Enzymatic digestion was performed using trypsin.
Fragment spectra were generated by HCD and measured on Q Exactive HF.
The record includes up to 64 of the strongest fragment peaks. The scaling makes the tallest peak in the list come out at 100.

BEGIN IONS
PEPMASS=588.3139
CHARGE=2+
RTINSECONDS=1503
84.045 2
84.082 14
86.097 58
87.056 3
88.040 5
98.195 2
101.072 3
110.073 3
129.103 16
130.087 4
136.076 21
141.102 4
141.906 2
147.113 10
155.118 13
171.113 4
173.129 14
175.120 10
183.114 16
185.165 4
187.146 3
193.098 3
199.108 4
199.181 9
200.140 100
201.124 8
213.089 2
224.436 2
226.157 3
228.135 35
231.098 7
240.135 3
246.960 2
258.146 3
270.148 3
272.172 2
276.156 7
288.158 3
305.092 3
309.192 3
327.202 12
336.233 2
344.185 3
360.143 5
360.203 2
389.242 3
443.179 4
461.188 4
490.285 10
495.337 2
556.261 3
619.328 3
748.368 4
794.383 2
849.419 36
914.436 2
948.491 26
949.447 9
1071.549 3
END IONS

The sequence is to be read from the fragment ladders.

The precursor has m/z 588.3139 and charge 2+, which gives a neutral mass of 1174.613 Da.

y series, read from the C-terminus, starting from water plus a proton (19.018):
y1 147.113: +128.095 = K
y2 276.156: +129.043 = E
y3 389.242: +113.086 = L/I
y4 490.285: +101.043 = T
y5 619.328: +129.043 = E
y6 748.368: +129.040 = E
y7 849.419: +101.051 = T
y8 948.491: +99.072 = V
Step from the last y ion to MH+: 227.13 = perhaps A + R, or L/I + N, or Q + V (order unknown)

b ladder as read from the N-terminus, with a proton (1.007) as the base:
b2 228.135: +227.128 = perhaps A + R, or L/I + N, or Q + V (order unknown)
b3 327.202: +99.067 = V

Reading, N- to C-terminus: [gap 227.128]VTEETLEK (unresolved stretches are given as masses). Read L as L or I.

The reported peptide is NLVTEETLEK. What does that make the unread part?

227.128: NL, 227.127 by calculation
Total: 1174.608 Da calculated, 1174.613 Da from the precursor.

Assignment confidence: high
Marked peaks: imm. E-H2O (84.045) | imm. K-NH3 (84.082) | imm. L/I (86.097) | a1 (87.056) | y1-H2O (129.103) | y1-NH3 (130.087) | y1 (147.113) | int(VT-CO) (173.129) | int(VT-H2O) (183.114) | a2 (200.140) | int(VT) (201.124) | int(TE-H2O) (213.089) | b2 (228.135) | int(TE) (231.098) | y2-H2O (258.146) | y2 (276.156) | b3-H2O (309.192) | b3 (327.202) | int(TEE) (360.143) | y3 (389.242) | int(TEET) (461.188) | y4 (490.285) | y5 (619.328) | y6 (748.368) | y7 (849.419) | y8 (948.491)